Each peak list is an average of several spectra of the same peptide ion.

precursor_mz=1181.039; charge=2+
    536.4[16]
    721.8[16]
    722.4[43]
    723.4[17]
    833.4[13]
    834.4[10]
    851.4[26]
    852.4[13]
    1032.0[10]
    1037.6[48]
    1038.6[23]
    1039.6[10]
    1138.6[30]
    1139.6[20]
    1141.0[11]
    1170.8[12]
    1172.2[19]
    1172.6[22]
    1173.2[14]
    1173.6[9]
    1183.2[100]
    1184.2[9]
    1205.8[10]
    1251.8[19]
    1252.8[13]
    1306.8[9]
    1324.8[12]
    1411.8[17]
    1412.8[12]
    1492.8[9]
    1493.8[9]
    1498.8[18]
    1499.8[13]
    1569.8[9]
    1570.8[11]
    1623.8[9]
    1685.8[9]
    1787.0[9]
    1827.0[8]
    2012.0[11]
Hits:
#1 LADLYTDASC(cam)LTWEGEGFQGK [probable, 90%]
PTMs: carbamidomethylation on C10
Molecular formula: C104H153N25O36S
Calculated mass: 2360.0631 Da
Residues whose order the peaks leave open: L1-D7, G15-E16, G17-K21
Annotated peaks:
y5+	536.4
y7+	722.4
y7+ isotope	723.4
y8-H2O+	833.4
y8+	851.4
y8+ isotope	852.4
y9+	1037.6
y9+ isotope	1038.6
y10+	1138.6
y10+ isotope	1139.6
p-H2O++	1172.2
b11-H2O+	1205.8
y11+	1251.8
y11+ isotope	1252.8
b12-H2O+	1306.8
b12+	1324.8
y12+	1411.8
y12+ isotope	1412.8
b13-H2O+	1492.8
y13+	1498.8
y13+ isotope	1499.8
y14+	1569.8
b18-H2O+	2012.0

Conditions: The sample was sourced from Danio rerio. The experiment used CID for fragmentation. The fragment scans are low resolution (about ±0.5 m/z).